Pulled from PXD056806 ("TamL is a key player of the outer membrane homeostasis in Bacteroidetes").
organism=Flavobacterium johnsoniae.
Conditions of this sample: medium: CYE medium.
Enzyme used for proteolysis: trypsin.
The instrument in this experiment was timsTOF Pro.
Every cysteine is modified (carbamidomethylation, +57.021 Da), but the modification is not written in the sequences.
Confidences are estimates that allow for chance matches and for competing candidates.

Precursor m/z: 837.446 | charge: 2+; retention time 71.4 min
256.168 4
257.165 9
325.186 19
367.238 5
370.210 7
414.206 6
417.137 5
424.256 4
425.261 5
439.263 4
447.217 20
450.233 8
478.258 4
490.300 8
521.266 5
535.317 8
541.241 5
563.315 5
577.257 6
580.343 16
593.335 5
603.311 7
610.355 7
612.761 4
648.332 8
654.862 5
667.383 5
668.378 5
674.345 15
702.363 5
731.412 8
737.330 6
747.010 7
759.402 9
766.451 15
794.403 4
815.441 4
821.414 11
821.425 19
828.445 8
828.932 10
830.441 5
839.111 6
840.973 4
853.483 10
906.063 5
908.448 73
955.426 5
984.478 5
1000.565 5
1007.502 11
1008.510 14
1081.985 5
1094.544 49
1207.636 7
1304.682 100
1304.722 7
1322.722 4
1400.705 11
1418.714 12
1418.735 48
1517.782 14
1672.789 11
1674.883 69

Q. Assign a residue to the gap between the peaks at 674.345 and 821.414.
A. For a gap of 147.069, the match is phenylalanine (F), with residue mass 147.068.

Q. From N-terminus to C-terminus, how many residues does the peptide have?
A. Residues: 17.

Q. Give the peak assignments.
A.
- 447.217: y(4)
- 603.311: y(6) +GV
- 674.345: y(7) +A
- 821.414: y(8) +F
- 908.448: y(9) +S
- 1007.502: y(10) +V
- 1094.544: y(11) +S
- 1207.636: y(12) +I
- 1304.682: y(13) +P
- 1418.735: y(14) +N
- 1517.782: y(15) +V
- 759.402: y(15)(2+)
- 256.168: b(3) +GVV
- 370.210: b(4) +N
- 580.343: b(6) +PI
- 667.383: b(7) +S
- 766.451: b(8) +V
- 853.483: b(9) +S
- 1000.565: b(10) +F
- 1400.705: y(14)-H2O
- 450.233: b(5)-NH3
- 563.315: b(6)-NH3
- 828.445: prec-H2O(2+)
- 828.932: prec-NH3(2+)
- 325.186: int(NPI)
- 424.256: int(VNPI)
- 1008.510: y(10)+i

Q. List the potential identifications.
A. GVVNPISVSFAGVDANK - secure, 99%

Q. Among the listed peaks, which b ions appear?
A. b3, b4, b6, b7, b8, b9 and b10.

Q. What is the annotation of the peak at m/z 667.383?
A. m/z 667.383, ion b(7), the first 7 residues (GVVNPIS), charge 1+.

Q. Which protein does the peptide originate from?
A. GldM (gldM, Q5EGM3), residues 339 to 355 (not unique: other genes encoding it, 2).

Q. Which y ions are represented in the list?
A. y4, y6, y7, y8, y9, y10, y11, y12, y13, y14 and y15.